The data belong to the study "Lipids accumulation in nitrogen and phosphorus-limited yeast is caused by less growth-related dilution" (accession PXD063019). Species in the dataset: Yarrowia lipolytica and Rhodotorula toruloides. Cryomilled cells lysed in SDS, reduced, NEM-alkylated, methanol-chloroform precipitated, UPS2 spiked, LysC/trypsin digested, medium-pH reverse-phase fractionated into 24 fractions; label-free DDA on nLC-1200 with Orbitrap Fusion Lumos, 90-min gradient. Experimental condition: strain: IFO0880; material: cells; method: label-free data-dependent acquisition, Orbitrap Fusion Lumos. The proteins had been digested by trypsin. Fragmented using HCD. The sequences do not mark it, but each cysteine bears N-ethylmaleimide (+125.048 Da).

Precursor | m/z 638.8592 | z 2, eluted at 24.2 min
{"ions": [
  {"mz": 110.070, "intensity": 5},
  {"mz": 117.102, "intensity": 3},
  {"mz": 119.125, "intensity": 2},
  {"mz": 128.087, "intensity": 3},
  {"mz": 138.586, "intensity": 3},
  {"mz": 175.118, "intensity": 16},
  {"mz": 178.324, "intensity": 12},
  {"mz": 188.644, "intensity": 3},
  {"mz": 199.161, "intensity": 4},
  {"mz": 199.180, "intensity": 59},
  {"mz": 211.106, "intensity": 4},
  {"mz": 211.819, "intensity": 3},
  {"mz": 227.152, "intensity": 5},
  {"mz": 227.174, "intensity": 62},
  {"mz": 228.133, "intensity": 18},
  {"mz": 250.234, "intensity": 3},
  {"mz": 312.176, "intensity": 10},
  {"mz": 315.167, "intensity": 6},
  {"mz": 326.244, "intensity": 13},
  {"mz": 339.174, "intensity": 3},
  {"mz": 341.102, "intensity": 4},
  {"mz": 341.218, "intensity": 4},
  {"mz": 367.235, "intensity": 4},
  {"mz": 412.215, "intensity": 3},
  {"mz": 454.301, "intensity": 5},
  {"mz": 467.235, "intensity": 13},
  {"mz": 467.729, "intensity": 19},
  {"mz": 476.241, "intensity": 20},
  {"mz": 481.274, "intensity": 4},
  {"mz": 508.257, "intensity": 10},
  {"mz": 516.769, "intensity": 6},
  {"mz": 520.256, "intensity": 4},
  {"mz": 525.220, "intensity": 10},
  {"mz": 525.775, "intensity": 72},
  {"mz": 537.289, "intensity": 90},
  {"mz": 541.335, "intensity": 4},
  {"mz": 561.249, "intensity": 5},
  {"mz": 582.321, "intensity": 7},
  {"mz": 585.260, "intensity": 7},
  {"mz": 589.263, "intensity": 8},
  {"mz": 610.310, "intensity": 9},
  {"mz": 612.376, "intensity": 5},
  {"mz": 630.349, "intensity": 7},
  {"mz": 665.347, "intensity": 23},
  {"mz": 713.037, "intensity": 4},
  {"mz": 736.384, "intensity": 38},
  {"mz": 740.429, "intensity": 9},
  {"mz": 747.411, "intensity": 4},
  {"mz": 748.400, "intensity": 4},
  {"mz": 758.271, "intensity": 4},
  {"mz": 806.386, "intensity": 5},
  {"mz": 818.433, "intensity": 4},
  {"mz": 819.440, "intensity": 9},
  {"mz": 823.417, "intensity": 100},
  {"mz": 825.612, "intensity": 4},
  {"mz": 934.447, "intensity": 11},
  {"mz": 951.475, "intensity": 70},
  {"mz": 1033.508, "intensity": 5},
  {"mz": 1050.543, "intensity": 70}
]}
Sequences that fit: {"LIVQSAQPQHR": "almost certain"}
Mods: none
Precursor mass error: -0.7 ppm
Share of listed intensity explained: 84%
Cleavages seen: 9 of 10
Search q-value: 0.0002
Neutral mass: 1275.704 Da
Peak labels:
823.42: y7
537.29: y4
525.78: y9++
951.48: y8
1050.54: y9
227.17: b2
199.18: a2
736.38: y6
665.35: y5
476.24: y8++
467.73: y8-NH3++
228.13: int. VQ
175.12: y1
326.24: b3
467.24: y8-H2O++
934.45: y8-NH3
312.18: y2
740.43: b7
582.32: y10++
630.35: precursor-NH3++
516.77: y9-H2O++
315.17: int. VQS
454.30: b4
110.07: H immonium
1033.51: y9-NH3
612.38: b6
806.39: y7-NH3
541.34: b5
341.22: int. IVQ
412.22: y7++